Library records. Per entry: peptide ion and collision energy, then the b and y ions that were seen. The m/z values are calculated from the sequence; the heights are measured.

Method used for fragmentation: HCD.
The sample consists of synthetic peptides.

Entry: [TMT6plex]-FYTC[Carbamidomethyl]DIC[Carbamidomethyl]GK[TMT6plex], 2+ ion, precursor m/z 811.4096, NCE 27
1245.581 | 30% y(8)
1189.522 | 7% b(7)
1082.517 | 27% y(7)
1029.491 | 16% b(6)
981.469 | 21% y(6)
916.407 | 76% b(5)
821.439 | 19% y(5)
801.380 | 13% b(4)
706.412 | 100% y(4)
641.350 | 26% b(3)
593.328 | 47% y(3)
540.302 | 46% b(2)
433.297 | 38% y(2)
377.239 | 79% b(1)
376.276 | 22% y(1)

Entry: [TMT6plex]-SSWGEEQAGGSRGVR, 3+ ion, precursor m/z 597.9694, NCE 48
1202.587 | 2% y(12)
1033.479 | 3% b(7)
1016.523 | 2% y(10)
905.420 | 18% b(6)
887.481 | 4% y(9)
809.395 | 4% b(14)^2
776.378 | 70% b(5)
759.422 | 6% y(8)
738.353 | 5% y(14)^2
694.837 | 5% y(13)^2
688.385 | 8% y(7)
647.335 | 78% b(4)
631.363 | 2% y(6)
601.797 | 8% y(12)^2
590.314 | 42% b(3)
574.342 | 3% y(5)
508.765 | 13% y(10)^2
487.310 | 2% y(4)
444.244 | 18% y(9)^2
404.234 | 74% b(2)
380.215 | 8% y(8)^2
344.696 | 5% y(7)^2
331.209 | 36% y(3)
317.202 | 45% b(1)
287.675 | 3% y(5)^2
274.187 | 7% y(2)
244.159 | 2% y(4)^2
175.119 | 100% y(1)

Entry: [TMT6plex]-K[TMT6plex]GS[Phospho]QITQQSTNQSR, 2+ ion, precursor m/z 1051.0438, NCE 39
1290.640 | 20% y(11)
1162.581 | 15% y(10)
1049.497 | 39% y(9)
963.988 | 5% b(13)^2
948.449 | 32% y(8)
939.507 | 4% b(4)
820.391 | 30% y(7)
692.332 | 31% y(6)
644.450 | 35% b(2)
605.300 | 17% y(5)
587.428 | 100% b(1)
504.252 | 20% y(4)
390.210 | 20% y(3)
262.151 | 20% y(2)
175.119 | 46% y(1)

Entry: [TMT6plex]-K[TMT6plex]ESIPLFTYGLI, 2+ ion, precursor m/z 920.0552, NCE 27
1374.840 | 3% b(8)
1273.792 | 5% b(7)
1126.724 | 5% b(6)
923.524 | 11% y(8)
916.587 | 22% b(4)
854.508 | 84% b(11)^2
803.503 | 2% b(3)
797.966 | 100% b(10)^2
769.455 | 26% b(9)^2
716.471 | 2% b(2)
713.387 | 1% y(6)
687.924 | 35% b(8)^2
637.400 | 18% b(7)^2
566.318 | 2% y(5)
563.865 | 8% b(6)^2
465.271 | 3% y(4)
302.207 | 1% y(3)
245.186 | 2% y(2)

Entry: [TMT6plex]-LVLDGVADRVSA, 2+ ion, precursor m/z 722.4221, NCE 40
1101.590 | 18% y(11)
1012.588 | 10% b(8)
1002.521 | 14% y(10)
897.561 | 7% b(7)
889.437 | 9% y(9)
826.524 | 18% b(6)
774.410 | 100% y(8)
727.455 | 35% b(5)
717.389 | 2% y(7)
677.898 | 4% b(11)^2
670.434 | 47% b(4)
634.382 | 2% b(10)^2
618.321 | 4% y(6)
584.848 | 18% b(9)^2
555.407 | 17% b(3)
547.283 | 5% y(5)
442.323 | 48% b(2)
432.257 | 62% y(4)
343.254 | 95% b(1)
276.155 | 2% y(3)
177.087 | 10% y(2)

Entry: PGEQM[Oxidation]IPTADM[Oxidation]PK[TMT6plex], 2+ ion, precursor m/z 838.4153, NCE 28
1264.648 | 2% y(9)
1117.612 | 6% y(8)
1056.467 | 6% b(10)
1004.528 | 84% y(7)
907.476 | 4% y(6)
870.403 | 2% b(8)
806.428 | 100% y(5)
769.355 | 1% b(7)
735.391 | 8% y(4)
696.857 | 2% y(10)^2
672.302 | 52% b(6)
620.364 | 19% y(3)
559.310 | 2% y(8)^2
559.218 | 30% b(5)
502.768 | 5% y(7)^2
473.328 | 18% y(2)
412.183 | 15% b(4)
376.276 | 3% y(1)
284.124 | 10% b(3)
155.081 | 1% b(2)

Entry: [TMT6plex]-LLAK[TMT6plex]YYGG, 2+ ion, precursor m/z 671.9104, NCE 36
1000.567 | 51% y(7)
887.482 | 37% y(6)
816.445 | 29% y(5)
634.394 | 22% b(7)^2
605.884 | 57% b(6)^2
527.375 | 28% b(3)
524.352 | 76% b(5)^2
456.338 | 51% b(2)
442.820 | 53% b(4)^2
343.254 | 100% b(1)
296.124 | 6% y(3)

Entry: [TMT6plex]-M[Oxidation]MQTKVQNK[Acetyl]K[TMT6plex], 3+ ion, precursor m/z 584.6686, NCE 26
964.516 | 8% b(6)
887.551 | 39% y(5)
865.447 | 9% b(5)
788.483 | 88% y(4)
688.865 | 13% b(9)^2
660.424 | 100% y(3)
603.812 | 12% b(8)^2
546.791 | 35% b(7)^2
546.381 | 47% y(2)
482.762 | 63% b(6)^2
433.227 | 76% b(5)^2
394.745 | 33% y(4)^2
376.276 | 73% y(1)

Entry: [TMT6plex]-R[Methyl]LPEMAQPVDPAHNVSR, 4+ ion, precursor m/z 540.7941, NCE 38
1380.751 | 2% b(10)
1069.603 | 11% b(7)
941.544 | 4% b(6)
895.438 | 5% y(8)
870.507 | 2% b(5)
780.411 | 15% y(7)
774.924 | 8% b(12)^2
739.466 | 2% b(4)
739.405 | 5% b(11)^2
690.879 | 86% b(10)^2
683.358 | 99% y(6)
645.831 | 7% y(12)^2
612.321 | 34% y(5)
583.831 | 11% b(8)^2
546.283 | 3% y(10)^2
535.305 | 100% b(7)^2
513.371 | 1% b(2)
475.262 | 47% y(4)
471.276 | 73% b(6)^2
448.223 | 3% y(8)^2
435.757 | 7% b(5)^2
400.287 | 3% b(1)
390.709 | 45% y(7)^2
370.237 | 8% b(4)^2
364.525 | 1% y(10)^3
361.219 | 10% y(3)
342.183 | 11% y(6)^2
306.664 | 48% y(5)^2
262.151 | 5% y(2)
200.647 | 1% b(1)^2
175.119 | 100% y(1)

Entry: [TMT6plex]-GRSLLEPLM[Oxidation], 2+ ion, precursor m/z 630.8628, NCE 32
1095.672 | 24% b(8)
885.536 | 93% b(6)
756.493 | 17% b(5)
643.409 | 6% b(4)
548.340 | 100% b(8)^2
491.798 | 86% b(7)^2
443.271 | 86% b(6)^2
378.750 | 11% b(5)^2
376.190 | 31% y(3)
279.137 | 9% y(2)
166.053 | 50% y(1)

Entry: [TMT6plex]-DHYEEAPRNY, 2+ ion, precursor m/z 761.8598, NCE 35
1178.522 | 55% y(9)
1071.495 | 3% b(7)
1041.464 | 24% y(8)
974.442 | 43% b(6)
903.405 | 52% b(5)
878.400 | 22% y(7)
774.362 | 36% b(4)
749.358 | 28% y(6)
671.323 | 24% b(9)^2
645.319 | 24% b(3)
620.315 | 57% y(5)
614.301 | 35% b(8)^2
589.765 | 8% y(9)^2
549.278 | 26% y(4)
487.724 | 16% b(6)^2
482.256 | 38% b(2)
452.206 | 24% b(5)^2
345.197 | 100% b(1)
296.124 | 3% y(2)
182.081 | 2% y(1)